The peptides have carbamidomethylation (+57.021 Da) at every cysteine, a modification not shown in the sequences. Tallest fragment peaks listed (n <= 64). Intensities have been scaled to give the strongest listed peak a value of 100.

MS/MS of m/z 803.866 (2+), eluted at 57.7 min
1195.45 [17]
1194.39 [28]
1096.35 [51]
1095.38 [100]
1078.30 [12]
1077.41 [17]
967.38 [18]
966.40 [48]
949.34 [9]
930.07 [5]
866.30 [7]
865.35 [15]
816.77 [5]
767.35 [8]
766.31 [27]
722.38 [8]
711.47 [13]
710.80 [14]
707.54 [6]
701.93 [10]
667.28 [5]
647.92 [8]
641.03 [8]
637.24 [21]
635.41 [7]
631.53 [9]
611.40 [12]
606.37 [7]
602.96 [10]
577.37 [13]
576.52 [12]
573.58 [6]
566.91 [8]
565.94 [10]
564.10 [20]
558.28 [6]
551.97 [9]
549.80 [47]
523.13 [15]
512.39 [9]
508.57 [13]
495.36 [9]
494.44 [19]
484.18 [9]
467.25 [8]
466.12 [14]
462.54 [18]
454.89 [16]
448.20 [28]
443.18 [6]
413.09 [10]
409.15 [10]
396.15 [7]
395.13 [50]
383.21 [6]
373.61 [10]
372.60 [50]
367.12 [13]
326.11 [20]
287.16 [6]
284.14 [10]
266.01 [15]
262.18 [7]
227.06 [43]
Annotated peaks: 1095.38 is y9; 1096.35 is y9 13C; 395.13 is b4-H2O; 966.40 is y8; 1194.39 is y10; 766.31 is y6; 637.24 is y5; 967.38 is y8 13C; 1195.45 is y10 13C; 1077.41 is y9-H2O; 523.13 is y4; 865.35 is y7; 266.01 is b3-H2O; 710.80 is y12 2+; 1078.30 is y9-H2O 13C; 409.15 is y3; 413.09 is b4; 284.14 is b3; 484.18 is a5; 949.34 is y8-NH3; 767.35 is y6 13C; 262.18 is y2; 396.15 is b4-H2O 13C; 866.30 is y7 13C
Top candidate: EGPEVETVENNFDK
Certainty: 0.99
Modifications: none; Elemental formula: C68H103N17O28; Cleavages seen: 11 of 13; Source protein: Phenylalanine--tRNA ligase alpha subunit (pheS, D6GSI9); Residues: 130-143; Species: Filifactor alocis; Precursor neutral mass: 1605.717 Da

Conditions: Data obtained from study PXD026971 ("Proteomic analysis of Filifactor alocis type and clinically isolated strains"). Source organism: Filifactor alocis. Recorded for this sample: material: cells; medium: fastidious anaerobe agar; time: 3 days; extract: tryptic digest (PreOmics iST). The protein sample was treated with trypsin for digestion. Instrument used: Orbitrap Fusion. Fragmentation used: HCD. Expect fragment mass errors of up to 0.5 m/z.